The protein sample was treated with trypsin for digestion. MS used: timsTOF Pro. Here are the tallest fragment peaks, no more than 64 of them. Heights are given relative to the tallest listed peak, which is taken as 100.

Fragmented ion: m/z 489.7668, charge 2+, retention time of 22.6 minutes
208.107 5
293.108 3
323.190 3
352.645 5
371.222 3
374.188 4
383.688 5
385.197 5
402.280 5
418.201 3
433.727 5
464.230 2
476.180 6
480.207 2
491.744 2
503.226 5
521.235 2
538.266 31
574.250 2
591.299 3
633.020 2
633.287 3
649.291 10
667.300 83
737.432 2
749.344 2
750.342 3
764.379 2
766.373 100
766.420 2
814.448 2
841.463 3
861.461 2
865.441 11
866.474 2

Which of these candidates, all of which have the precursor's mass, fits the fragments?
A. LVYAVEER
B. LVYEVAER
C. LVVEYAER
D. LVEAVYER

LVVEYAER, candidate C. For the b and y ions, the match counts are 3 for A, 3 for B, 5 for C and 3 for D.

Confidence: confident, 99%
What each peak is:
ion	m/z
y6	766.37
y5	667.30
y4	538.27
y7	865.44
y5-H2O	649.29
y6++	383.69
y6-NH3	749.34
y4-NH3	521.24